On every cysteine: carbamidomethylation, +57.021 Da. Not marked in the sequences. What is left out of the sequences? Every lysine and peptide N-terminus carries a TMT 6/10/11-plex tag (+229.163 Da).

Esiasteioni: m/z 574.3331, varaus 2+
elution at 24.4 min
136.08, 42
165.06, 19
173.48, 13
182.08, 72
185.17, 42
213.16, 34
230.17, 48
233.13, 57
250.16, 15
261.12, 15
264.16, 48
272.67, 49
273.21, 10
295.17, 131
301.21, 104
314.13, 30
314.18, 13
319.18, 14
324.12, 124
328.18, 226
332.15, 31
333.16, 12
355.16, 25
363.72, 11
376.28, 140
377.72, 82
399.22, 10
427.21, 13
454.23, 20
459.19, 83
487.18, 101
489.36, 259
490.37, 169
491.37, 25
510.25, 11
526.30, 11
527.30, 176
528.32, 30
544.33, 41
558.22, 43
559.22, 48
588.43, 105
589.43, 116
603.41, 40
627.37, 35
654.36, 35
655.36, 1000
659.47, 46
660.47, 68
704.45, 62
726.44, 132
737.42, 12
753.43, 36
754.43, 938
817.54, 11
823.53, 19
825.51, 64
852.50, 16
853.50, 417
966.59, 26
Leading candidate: APEQVVLY
Probability correct: 99%
Competing matches: none found
Theoretical neutral mass: 1146.6488 Da
Precursor mass error: +2.5 ppm
Share of listed intensity explained: 59%
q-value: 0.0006
From protein: Flagellar associated protein (CHLRE_02g081050v5, A0A2K3E0J7)
Residues: 269-276
Species: Chlamydomonas reinhardtii
Precursor neutral mass: 1146.652 Da
Residues the ladder does not order: P2-E3
Explained peaks:
136.08, 42 imm Y
165.06, 19 none
173.48, 13 none
182.08, 72 y1
185.17, 42 VL-CO internal
213.16, 34 VL internal
230.17, 48 cleaved tag
233.13, 57 none
250.16, 15 none
261.12, 15 none
264.16, 48 none
272.67, 49 none
273.21, 10 a1
295.17, 131 y2
301.21, 104 b1
314.13, 30 none
314.18, 13 none
319.18, 14 none
324.12, 124 none
328.18, 226 none
332.15, 31 none
333.16, 12 none
355.16, 25 PEQ internal
363.72, 11 none
376.28, 140 none
377.72, 82 none
399.22, 10 none
427.21, 13 none
454.23, 20 PEQV internal
459.19, 83 none
487.18, 101 none
489.36, 259 none
490.37, 169 none
491.37, 25 none
510.25, 11 none
526.30, 11 none
527.30, 176 b3
528.32, 30 none
544.33, 41 none
558.22, 43 none
559.22, 48 none
588.43, 105 none
589.43, 116 none
603.41, 40 none
627.37, 35 a4
654.36, 35 none
655.36, 1000 b4
659.47, 46 none
660.47, 68 none
704.45, 62 none
726.44, 132 a5
737.42, 12 none
753.43, 36 none
754.43, 938 b5
817.54, 11 none
823.53, 19 none
825.51, 64 a6
852.50, 16 none
853.50, 417 b6
966.59, 26 b7

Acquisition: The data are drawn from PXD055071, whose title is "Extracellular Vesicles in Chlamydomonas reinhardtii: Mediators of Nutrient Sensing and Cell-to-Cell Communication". The sample analysed here came from Chlamydomonas reinhardtii. Protein digestion was performed with trypsin. Instrument used: Orbitrap Fusion. Fragmentation used: HCD.